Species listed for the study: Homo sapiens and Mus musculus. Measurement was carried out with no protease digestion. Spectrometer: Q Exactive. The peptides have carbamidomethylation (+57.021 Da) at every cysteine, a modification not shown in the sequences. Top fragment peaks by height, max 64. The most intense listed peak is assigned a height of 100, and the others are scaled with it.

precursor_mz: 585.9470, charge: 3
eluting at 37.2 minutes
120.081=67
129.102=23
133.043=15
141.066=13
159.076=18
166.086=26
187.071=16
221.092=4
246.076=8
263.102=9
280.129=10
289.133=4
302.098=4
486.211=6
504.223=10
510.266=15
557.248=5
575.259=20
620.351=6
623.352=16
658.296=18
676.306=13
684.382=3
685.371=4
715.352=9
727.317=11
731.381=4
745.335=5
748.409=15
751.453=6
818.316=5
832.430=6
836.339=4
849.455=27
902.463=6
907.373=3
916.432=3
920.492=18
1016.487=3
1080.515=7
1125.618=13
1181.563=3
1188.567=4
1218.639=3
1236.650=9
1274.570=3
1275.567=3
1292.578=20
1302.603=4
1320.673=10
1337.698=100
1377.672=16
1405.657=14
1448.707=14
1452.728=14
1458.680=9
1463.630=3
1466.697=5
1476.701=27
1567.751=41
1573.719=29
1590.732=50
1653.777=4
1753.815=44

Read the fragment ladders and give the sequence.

The neutral mass is 1754.819 Da for the 3+ precursor at m/z 585.9470.

For the y series, read from the C-terminus and start from water plus a proton (19.018):
y1 166.086: +147.068 = F
y2 280.129: +114.043 = N
y ion 620.351: +340.222 = a stretch that the mass alone does not identify
y ion 748.409: +128.058 = Q
y ion 849.455: +101.046 = T
y ion 920.492: +71.037 = A
y ion 1080.515: +160.023 = C(+57.02)
y ion 1181.563: +101.048 = T
Interval from the last y ion to the full peptide (MH+): 574.26 = a stretch that the mass alone does not identify

b series, read from the N-terminus, starting from a proton (1.007):
b2 289.133: +288.126 = maybe C(+57.02) + K; order not shown
b4 504.223: +215.090 = maybe N + T, or Q + S; order not shown
b5 575.259: +71.036 = A
b6 676.306: +101.047 = T
b7 836.339: +160.033 = C(+57.02)
b8 907.373: +71.034 = A
b ion 1292.578: +385.205 = a stretch that the mass alone does not identify
b ion 1405.657: +113.079 = L/I
b ion 1476.701: +71.044 = A
b ion 1590.732: +114.031 = N
Gap from the last b ion to MH+ - H2O: 147.08 = F

Between the cleavages of b 1292.578 and y 620.351, by the precursor mass: 156.10 = R

Combined: [288.126 Da][215.090 Da]ATCATQRLANF. These steps give only the mass of each gap. L = Leu or Ile.

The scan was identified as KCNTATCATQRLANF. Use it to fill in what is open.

288.126: KC[Carbamidomethyl], 288.126 by calculation
215.090: NT, 215.091 by calculation
Whole peptide: calculated 1754.819 Da, measured 1754.819.

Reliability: almost certain, 99%
What each peak is: {"120.08": "imm F", "133.04": "imm C(cam)", "166.09": "y1", "263.10": "y2-NH3", "280.13": "y2", "289.13": "b2", "486.21": "b4-H2O", "504.22": "b4", "557.25": "b5-H2O", "575.26": "b5", "620.35": "y5", "658.30": "b6-H2O", "676.31": "b6", "731.38": "y6-NH3", "748.41": "y6", "818.32": "b7-H2O", "832.43": "y7-NH3", "836.34": "b7", "849.46": "y7", "907.37": "b8", "920.49": "y8", "1080.52": "y9", "1181.56": "y10", "1274.57": "b11-H2O", "1275.57": "b11-NH3", "1292.58": "b11", "1377.67": "a12", "1405.66": "b12", "1448.71": "a13", "1458.68": "b13-H2O", "1476.70": "b13", "1573.72": "b14-NH3", "1590.73": "b14"}
Likely co-fragmented peptide: GEDDPDRSMKLSFRT/3 at m/z 585.28, with b2 187.07, b3 302.10, y4 510.27, y5 623.35, y6 751.45, y9 1125.62, y11 1337.70, y12 1452.73, y13 1567.75